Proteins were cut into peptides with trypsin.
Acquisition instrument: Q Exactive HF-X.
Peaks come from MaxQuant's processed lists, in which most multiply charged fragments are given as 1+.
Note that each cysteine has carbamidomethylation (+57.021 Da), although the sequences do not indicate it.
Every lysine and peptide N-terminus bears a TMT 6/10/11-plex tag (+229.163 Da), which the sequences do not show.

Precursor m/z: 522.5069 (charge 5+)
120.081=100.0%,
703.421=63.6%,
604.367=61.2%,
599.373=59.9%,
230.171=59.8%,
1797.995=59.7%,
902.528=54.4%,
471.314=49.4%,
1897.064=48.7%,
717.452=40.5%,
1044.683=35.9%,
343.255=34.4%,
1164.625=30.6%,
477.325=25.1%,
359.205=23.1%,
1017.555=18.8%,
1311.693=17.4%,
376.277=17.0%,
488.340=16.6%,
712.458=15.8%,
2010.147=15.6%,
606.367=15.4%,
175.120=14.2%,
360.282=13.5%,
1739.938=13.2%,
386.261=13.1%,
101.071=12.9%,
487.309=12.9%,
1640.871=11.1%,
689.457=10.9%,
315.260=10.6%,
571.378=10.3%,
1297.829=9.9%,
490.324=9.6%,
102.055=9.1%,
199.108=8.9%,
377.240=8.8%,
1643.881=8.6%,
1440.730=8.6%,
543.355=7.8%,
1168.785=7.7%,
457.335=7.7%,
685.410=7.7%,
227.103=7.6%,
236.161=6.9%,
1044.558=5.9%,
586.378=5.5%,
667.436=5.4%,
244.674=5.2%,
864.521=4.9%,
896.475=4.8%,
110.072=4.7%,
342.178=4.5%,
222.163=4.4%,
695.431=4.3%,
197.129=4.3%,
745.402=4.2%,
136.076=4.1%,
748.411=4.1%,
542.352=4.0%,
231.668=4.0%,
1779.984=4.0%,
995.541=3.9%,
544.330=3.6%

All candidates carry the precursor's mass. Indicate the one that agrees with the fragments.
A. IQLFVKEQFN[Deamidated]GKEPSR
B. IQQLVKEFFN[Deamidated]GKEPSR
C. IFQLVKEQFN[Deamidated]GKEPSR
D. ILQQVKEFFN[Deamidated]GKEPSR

Candidate B: IQQLVKEFFN[Deamidated]GKEPSR. Matches among the b and y ions: 7 for A, 16 for B, 7 for C and 13 for D.

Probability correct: 0.99
Interpreted peaks:
101.071: Q immonium
102.055: E immonium
120.081: F immonium
175.120: y(1)
199.108: internal-EP-CO
227.103: internal-EP
230.171: tag ion
315.260: a(1)
342.178: y(3)-NH3
343.255: b(1)
359.205: y(3)
457.335: internal-VK
471.314: b(2)
487.309: internal-KE
544.330: internal-GKE
571.378: a(3)
586.378: internal-VKE
599.373: b(3)
695.431: b(4)-NH3
712.458: b(4)
902.528: y(6)
1017.555: y(7)
1164.625: y(8)
1168.785: b(6)
1297.829: b(7)
1311.693: y(9)
1440.730: y(10)
1779.984: y(11)-H2O
1797.995: y(11)
1897.064: y(12)
2010.147: y(13)